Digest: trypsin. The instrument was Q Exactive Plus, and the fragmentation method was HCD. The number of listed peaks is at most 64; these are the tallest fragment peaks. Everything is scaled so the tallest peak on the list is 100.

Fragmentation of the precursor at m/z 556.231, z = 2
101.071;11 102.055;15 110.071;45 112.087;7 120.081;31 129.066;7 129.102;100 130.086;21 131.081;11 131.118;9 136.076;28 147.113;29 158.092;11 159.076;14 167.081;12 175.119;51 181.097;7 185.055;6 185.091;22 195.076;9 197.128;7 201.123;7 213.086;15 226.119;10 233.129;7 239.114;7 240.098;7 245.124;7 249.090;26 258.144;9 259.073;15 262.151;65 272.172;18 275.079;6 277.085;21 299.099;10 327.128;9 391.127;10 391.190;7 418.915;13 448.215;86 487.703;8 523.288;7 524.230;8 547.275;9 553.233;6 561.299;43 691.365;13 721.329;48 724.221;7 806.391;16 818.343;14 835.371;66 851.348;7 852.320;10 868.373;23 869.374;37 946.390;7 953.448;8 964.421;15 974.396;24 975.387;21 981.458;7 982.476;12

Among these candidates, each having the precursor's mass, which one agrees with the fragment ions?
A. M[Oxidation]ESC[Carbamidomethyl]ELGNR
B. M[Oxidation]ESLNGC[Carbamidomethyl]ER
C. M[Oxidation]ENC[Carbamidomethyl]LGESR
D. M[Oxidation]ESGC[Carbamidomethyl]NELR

Candidate C. Matching b and y ions: 4 for A, 4 for B, 10 for C and 4 for D.

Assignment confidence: very strong, 99%
Peak assignments:
102.06: E immonium
112.09: R-NH3 immonium
158.09: y1-NH3
175.12: y1
213.09: b2-CH4SO
245.12: y2-NH3
249.09: a2
259.07: b2-H2O
262.15: y2
275.08: int. NC[Carbamidomethyl]
277.09: b2
327.13: b3-CH4SO
391.13: b3
391.19: y3
448.22: y4
524.23: precursor-CH4SO^2
561.30: y5
721.33: y6
818.34: y7-NH3
835.37: y7
964.42: y8